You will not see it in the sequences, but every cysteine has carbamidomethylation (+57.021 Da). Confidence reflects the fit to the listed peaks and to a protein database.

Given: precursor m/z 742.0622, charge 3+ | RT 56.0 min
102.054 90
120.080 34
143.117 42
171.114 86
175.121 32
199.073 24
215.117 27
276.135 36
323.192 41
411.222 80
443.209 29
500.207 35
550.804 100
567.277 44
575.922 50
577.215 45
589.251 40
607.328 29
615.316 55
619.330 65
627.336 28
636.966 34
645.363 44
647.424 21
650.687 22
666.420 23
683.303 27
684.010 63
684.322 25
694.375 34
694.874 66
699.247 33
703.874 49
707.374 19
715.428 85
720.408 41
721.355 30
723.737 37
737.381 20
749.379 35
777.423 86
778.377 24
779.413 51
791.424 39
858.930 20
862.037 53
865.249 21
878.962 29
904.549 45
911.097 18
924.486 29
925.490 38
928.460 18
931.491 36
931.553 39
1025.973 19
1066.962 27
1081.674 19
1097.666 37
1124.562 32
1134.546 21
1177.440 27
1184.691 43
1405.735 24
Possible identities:
- AVFSDSLVPALEAFGLEGVFR, probability 90%
Modifications: none
Chemical formula: C104H158N24O30
Monoisotopic mass: 2223.1576 Da
Precursor mass error: +3.2 ppm
Intensity explained: 34%
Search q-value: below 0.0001
Source protein: 2',5'-phosphodiesterase 12 (PDE12, Q6L8Q7)
Protein positions: 355-375
Protein's organism: Homo sapiens
Measured neutral mass: 2223.165 Da
Order taken from the database: A1-V2, F3-V8, P9-A10, E12-A13, E17-F20
Annotated peaks: 175.12 = y1 +R | 607.33 = y5 | 720.41 = y6 +L | 777.42 = y7 +G | 924.49 = y8 +F | 1124.56 = y10 +EA | 619.33 = y11++ +L | 1405.74 = y13 +PA | 171.11 = b2 +AV | 694.38 = y13-H2O++ | 694.87 = y13-NH3++ | 589.25 = b6-H2O | 143.12 = a2 | 276.14 = internal AFG | 411.22 = internal PALE | 102.05 = imm(E) | 120.08 = imm(F)

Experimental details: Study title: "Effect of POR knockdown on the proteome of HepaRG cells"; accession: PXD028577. This one is from Homo sapiens. Sample conditions: strain: HepaRG; material: differentiated HepaRG cells. The proteins were cleaved with trypsin. Spectra were acquired on 6550 iFunnel Q-TOF LC/MS.